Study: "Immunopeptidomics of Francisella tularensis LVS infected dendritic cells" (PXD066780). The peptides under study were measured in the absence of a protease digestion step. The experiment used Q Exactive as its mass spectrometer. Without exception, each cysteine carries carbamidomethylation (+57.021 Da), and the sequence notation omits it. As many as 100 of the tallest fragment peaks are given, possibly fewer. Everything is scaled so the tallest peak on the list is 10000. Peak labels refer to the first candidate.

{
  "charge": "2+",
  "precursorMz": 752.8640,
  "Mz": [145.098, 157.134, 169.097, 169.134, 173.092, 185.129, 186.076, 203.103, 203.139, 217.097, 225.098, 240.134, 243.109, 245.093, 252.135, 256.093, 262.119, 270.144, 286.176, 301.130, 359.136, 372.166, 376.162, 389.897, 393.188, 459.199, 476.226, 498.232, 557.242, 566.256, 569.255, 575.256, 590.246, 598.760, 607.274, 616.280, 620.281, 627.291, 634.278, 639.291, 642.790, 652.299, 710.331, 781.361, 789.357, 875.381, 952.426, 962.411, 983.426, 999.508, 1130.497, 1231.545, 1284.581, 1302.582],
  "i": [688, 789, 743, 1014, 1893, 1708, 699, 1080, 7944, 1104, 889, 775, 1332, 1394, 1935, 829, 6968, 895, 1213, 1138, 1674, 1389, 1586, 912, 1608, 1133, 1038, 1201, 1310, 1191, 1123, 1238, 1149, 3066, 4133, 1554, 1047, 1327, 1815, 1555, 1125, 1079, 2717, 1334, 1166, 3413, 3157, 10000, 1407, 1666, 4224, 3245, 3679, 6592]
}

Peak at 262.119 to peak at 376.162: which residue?
Spacing 114.043 -> asparagine (N), residue mass 114.043.

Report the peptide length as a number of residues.
Number of residues: 14.

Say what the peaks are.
{"203.139": "y2", "262.119": "b2", "376.162": "b3", "575.256": "b5", "875.381": "b7", "962.411": "b8", "1130.497": "b10", "1231.545": "b11", "616.280": "b11++", "1302.582": "b12", "185.129": "y2-H2O", "245.093": "b2-NH3", "359.136": "b3-NH3", "557.242": "b5-H2O", "607.274": "b11-H2O++", "1284.581": "b12-H2O", "642.790": "b12-H2O++", "145.098": "internal-AT-CO", "169.097": "internal-PA", "173.092": "internal-AT", "225.098": "internal-HS", "243.109": "internal-NQ", "252.135": "internal-PAT-H2O", "270.144": "internal-PAT", "286.176": "internal-TAL", "301.130": "internal-YH", "372.166": "internal-AYH", "393.188": "internal-HSPA", "459.199": "internal-AYHS"}

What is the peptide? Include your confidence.
1. FNNQAYHSPATALA (high)

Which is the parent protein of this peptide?
Phospholipid-transporting ATPase ABCA3 (Abca3, Q8R420, Mus musculus), residues 1042 to 1055.

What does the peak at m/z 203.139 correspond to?
mz=203.139; ion=y2; description=the last 2 residues (LA), charge 1+